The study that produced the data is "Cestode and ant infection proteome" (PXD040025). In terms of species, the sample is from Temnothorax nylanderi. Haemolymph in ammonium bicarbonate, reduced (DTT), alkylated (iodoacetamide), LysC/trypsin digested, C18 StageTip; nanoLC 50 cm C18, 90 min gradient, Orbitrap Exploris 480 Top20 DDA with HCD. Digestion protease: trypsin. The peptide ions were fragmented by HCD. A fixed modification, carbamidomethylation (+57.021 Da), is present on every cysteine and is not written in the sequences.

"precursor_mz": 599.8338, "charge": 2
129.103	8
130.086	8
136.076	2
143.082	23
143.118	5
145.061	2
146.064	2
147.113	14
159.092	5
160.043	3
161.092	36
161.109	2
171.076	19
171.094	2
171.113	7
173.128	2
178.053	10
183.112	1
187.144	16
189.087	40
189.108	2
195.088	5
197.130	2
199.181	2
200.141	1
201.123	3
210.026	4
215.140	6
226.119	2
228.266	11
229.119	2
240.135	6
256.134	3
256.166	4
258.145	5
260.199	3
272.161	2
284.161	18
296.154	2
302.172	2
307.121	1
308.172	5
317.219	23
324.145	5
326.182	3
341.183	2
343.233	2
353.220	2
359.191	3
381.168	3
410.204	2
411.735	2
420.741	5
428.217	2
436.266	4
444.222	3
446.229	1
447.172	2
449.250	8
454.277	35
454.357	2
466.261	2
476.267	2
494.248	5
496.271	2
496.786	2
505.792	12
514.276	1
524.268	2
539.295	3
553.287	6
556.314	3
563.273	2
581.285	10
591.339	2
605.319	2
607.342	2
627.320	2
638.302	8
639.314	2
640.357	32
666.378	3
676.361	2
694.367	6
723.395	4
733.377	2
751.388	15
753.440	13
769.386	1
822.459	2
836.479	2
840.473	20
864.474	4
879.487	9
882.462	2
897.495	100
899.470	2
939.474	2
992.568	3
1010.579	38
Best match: STLGSIWHGLK (confident, 99%)
Modified residues: none | Precursor mass error: +2.0 ppm | Backbone bonds with an ion: 10 of 10
Fragment ions: y1 (147.113); y2 (260.199); y3 (317.219); y4 (454.277); y5 (640.357); y6 (753.440); y7 (840.473); y7^2 (420.741); y8 (897.495); y8^2 (449.250); y9 (1010.579); y9^2 (505.792); y10^2 (556.314); b2 (189.087); b3 (302.172); b4 (359.191); b5 (446.229); b9 (939.474); y1-18 (129.103); y1-17 (130.086); y4-18 (436.266); y7-18 (822.459); y7-18^2 (411.735); y8-18 (879.487); y9-18 (992.568); y9-18^2 (496.786); b2-18 (171.076); b3-18 (284.161); b4-18 (341.183); b5-18 (428.217); a2 (161.092); int(LG-28) (143.118); int(GS) (145.061); int(LG) (171.113); int(SI-28) (173.128); int(SI-18) (183.112); int(TL-28) (187.144); int(HG) (195.088); int(TL-18) (197.130); int(SI) (201.123); int(TL) (215.140); int(LGS-18) (240.135); int(LGS) (258.145); int(TLG) (272.161); int(HGL) (308.172); int(WH) (324.145); int(WHG) (381.168); int(GSIW) (444.222); int(IWHG) (494.248); imm W (159.092)